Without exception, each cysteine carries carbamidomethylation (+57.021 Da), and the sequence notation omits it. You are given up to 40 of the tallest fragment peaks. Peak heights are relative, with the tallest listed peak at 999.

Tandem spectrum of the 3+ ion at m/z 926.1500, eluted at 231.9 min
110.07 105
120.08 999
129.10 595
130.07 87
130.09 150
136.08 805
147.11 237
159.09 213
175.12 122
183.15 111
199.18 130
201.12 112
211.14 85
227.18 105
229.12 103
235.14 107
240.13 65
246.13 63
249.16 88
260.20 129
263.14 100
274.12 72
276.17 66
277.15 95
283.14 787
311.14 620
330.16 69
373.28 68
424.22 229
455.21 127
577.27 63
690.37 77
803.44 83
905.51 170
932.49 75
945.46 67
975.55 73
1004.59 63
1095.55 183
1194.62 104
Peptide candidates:
* FYLLYIRPEGQDSAFSWTDLLLK via the M+1 peak (fair, 80%)
* FYLLYIRPEGQ(deam)DSAFSWTDLLLK (speculative, 10%)
A deamidated peptide is hard to tell from a heavier isotope of the unmodified one.
Source protein: Methionine--tRNA ligase, cytoplasmic (MARS1, P56192)
Position in protein: 619-641
Peak labels for the leading candidate: {"120.08": "immonium F", "129.10": "y1-H2O", "130.09": "y1-NH3", "136.08": "immonium Y", "147.11": "y1", "159.09": "immonium W", "199.18": "int LL-CO", "201.12": "int DL-CO", "227.18": "int LL", "229.12": "int DL", "249.16": "int YL-CO", "260.20": "y2", "274.12": "int SW", "277.15": "int YL", "283.14": "a2", "311.14": "b2", "330.16": "int TDL", "373.28": "y3", "424.22": "b3", "975.55": "y8"}

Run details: Biological source: Homo sapiens. Protease: trypsin. Fragmentation used: HCD.